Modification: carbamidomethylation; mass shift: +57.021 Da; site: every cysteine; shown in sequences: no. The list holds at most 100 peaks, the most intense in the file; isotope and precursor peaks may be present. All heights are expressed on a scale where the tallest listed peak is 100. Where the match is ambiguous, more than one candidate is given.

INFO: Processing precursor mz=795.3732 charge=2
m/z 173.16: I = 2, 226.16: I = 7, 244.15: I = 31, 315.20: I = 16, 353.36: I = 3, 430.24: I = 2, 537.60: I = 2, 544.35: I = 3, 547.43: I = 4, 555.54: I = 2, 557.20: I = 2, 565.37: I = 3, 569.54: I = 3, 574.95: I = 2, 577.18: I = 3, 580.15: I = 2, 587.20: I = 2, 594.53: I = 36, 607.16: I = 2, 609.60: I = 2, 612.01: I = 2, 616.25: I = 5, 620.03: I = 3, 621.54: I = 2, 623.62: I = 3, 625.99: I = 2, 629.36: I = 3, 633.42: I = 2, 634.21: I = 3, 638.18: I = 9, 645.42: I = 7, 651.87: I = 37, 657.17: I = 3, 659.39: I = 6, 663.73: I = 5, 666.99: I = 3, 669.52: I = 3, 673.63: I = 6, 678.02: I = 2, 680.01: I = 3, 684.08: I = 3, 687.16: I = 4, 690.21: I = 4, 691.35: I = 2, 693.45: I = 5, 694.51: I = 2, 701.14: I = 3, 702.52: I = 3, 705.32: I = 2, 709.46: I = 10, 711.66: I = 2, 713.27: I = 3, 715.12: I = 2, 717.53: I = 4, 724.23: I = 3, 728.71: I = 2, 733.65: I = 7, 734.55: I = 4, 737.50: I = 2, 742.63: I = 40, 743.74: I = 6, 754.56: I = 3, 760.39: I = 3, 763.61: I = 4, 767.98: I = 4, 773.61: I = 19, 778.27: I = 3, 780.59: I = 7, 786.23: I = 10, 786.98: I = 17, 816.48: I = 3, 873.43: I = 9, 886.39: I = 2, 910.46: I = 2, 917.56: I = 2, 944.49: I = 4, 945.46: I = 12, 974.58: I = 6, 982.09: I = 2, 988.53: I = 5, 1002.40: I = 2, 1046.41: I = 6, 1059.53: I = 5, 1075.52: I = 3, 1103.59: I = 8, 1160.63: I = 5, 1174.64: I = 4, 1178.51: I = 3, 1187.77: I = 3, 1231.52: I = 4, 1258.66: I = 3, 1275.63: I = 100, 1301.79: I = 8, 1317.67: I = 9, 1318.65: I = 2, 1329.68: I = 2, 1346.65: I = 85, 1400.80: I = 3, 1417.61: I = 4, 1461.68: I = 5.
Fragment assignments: y_2 +PK at 244.15; y_3 +A at 315.20; y_4 +D at 430.24; y_6 +GG at 544.35; y_7 +T at 645.42; y_9 +VE at 873.43; y_10 +T at 974.58; y_12²⁺ +GR at 594.53; y_13²⁺ +D at 651.87; y_14 +D at 1417.61; y_14²⁺ at 709.46; b_2 +TA at 173.16; b_6 at 616.25; b_8 +TV at 816.48; b_9 +E at 945.46; b_11 +TG at 1103.59; b_12 +G at 1160.63; b_13 +D at 1275.63; b_13²⁺ at 638.18; b_14 +A at 1346.65; y_2-H2O at 226.16; b_13-NH3 at 1258.66; b_14-NH3 at 1329.68; a_11 at 1075.52; precursor-H2O²⁺ at 786.23
Peptide call: TADDGRTVETGGDAPK - secure, 99%
PTMs: none | Chemical formula: C63H104N20O28 | Precursor error: -0.7 ppm | Explained intensity: 57% | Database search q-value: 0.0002 | Measured neutral mass: 1588.732 Da | Order not fixed by the main ion series: T1-A2, G5-R6, P15-K16

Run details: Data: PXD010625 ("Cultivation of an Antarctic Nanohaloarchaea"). Sample conditions: run type: fraction series; organism: Candidatus Nanohaloarchaeum antarcticus with Halorubrum lacusprofundi (enrichment co-culture); material: cells (whole cell protein extract); extract: SDS-PAGE gel slice, in-gel trypsin digest; fraction: gel slice below 52 kDa. The peptides result from digestion with trypsin. Note that the instrument was Orbitrap Fusion Lumos. The fragment scans are low resolution (about ±0.5 m/z).